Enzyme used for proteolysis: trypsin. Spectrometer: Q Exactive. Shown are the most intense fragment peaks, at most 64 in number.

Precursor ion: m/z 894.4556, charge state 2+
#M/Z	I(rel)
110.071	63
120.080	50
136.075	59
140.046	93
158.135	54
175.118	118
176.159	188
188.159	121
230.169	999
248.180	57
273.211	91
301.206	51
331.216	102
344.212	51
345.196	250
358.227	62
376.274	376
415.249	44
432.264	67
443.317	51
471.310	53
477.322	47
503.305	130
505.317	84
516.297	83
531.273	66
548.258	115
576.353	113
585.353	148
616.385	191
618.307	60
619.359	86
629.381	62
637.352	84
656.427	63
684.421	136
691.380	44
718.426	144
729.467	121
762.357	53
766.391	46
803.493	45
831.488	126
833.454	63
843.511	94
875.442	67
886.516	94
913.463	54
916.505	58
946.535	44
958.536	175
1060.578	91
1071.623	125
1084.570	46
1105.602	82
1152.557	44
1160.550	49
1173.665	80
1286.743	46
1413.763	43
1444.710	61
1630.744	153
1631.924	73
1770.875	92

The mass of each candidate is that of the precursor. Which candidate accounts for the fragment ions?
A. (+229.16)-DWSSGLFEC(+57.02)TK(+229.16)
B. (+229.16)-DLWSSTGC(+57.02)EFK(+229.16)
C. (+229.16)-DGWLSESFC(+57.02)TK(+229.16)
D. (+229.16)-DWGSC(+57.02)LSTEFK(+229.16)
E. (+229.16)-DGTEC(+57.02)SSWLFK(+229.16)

Candidate A, (+229.16)-DWSSGLFEC(+57.02)TK(+229.16). Count of matched b and y ions: 10 for A, 2 for B, 4 for C, 3 for D and 2 for E.

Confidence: 99%
Peak assignments:
ion	m/z
imm. F	120.080
intact tag	230.169
b_1	345.196
y_1	376.274
y_2	477.322
b_2	531.273
b_3	618.307
y_3	637.352
b_5	762.357
y_4	766.391
b_6	875.442
y_5	913.463